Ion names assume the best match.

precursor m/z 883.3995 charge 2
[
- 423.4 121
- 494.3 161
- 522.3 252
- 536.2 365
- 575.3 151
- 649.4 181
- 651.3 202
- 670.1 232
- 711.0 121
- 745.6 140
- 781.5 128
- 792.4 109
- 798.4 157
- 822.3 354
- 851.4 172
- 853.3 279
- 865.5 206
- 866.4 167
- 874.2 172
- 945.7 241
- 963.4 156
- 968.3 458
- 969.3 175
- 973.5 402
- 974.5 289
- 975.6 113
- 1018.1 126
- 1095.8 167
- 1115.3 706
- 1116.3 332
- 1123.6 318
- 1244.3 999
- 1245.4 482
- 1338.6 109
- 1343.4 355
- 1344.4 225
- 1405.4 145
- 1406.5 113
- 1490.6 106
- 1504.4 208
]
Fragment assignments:
b(5)+: 522.3
y(5)+: 575.3
b(6)+: 651.3
y(12)++: 745.6
y(13)++: 781.5
b(7)+: 798.4
y(7)+: 853.3
precursor-H2O++: 874.2
y(8)+: 968.3
y(8)+ 13C: 969.3
y(9)+: 1115.3
y(9)+ 13C: 1116.3
y(10)+: 1244.3
y(10)+ 13C: 1245.4
y(11)+: 1343.4
y(11)+ 13C: 1344.4
b(12)+: 1405.4
b(12)+ 13C: 1406.5
y(12)+: 1490.6
b(13)+: 1504.4
Peptide call: GFAFVEFDDYDVVDK (prob. 0.99)
Mods: none
Chemical formula: C83H112N16O27
Error: -2.2 ppm
Bond coverage: 10 of 14
Source protein: RRM domain-containing protein (BEMITA_LOCUS4688, A0A9P0A6S8)
Position in protein: 147-161
Taxon: Bemisia tabaci
Order taken from the database: G1-F2, D9-Y10, D11-V12, D14-K15

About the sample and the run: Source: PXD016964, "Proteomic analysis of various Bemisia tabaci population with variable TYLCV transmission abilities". Material from Bemisia tabaci was analysed. Adults ground in liquid nitrogen, TCA-acetone precipitation, urea solubilisation, DTT reduction, MMTS blocking, trypsin digestion, SPE desalting; nanoLC C18 on LTQ Orbitrap Velos, top-10 DDA, triplicate injections with blanks. The digest was prepared with trypsin. Recorded on LTQ Orbitrap Velos. Fragment masses are of low resolution, good to about 0.5 m/z.